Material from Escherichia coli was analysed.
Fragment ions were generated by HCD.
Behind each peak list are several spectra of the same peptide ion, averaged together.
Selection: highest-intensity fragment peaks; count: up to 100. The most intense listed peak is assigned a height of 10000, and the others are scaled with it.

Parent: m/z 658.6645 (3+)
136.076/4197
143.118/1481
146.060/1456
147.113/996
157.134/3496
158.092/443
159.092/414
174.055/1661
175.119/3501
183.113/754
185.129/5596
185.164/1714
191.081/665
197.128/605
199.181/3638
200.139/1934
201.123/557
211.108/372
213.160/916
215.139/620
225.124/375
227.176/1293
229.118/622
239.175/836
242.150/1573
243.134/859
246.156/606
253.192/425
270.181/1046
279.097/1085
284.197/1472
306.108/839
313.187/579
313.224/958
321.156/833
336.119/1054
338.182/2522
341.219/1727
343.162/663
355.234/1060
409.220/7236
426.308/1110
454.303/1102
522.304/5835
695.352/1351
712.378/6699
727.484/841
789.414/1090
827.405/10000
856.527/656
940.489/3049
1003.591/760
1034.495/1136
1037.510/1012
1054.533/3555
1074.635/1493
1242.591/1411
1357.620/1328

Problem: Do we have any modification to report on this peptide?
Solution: Yes, oxidation to kynurenine on W13.

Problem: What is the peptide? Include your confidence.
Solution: LAVGLYDGMNLDW(kyn)LAYR, probability 99%

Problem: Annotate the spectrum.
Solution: 827.405 y6, 409.220 y3, 712.378 y5, 522.304 y4, 185.129 b2, 136.076 immonium Y, 1054.533 y8, 175.119 y1, 157.134 a2, 940.489 y7, 338.182 y2, 341.219 b4, 284.197 b3, 1242.591 y10, 695.352 y5-NH3, 1357.620 y11, 1034.495 b10, 426.308 a5, 454.303 b5, 789.414 b8, 279.097 YD internal, 336.119 YDG internal, 270.181 VGL internal, 1037.510 y8-NH3, 313.224 a4, 306.108 DW(kyn) internal, 321.156 y2-NH3, 343.162 NLD internal, 229.118 LD internal, 201.123 LD-CO internal, 158.092 y1-NH3, 159.092 immonium W

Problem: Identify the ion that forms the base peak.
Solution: Ion: y6. m/z: 827.405. Corresponds to the last 6 residues (DWLAYR), charge 1+.

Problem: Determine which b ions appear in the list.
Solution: b2, b3, b4, b5, b8 and b10.

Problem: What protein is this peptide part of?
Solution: Tryptophanase (tnaA, P0A853), residues 318 to 334.

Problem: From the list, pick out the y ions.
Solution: y1, y2, y3, y4, y5, y6, y7, y8, y10 and y11.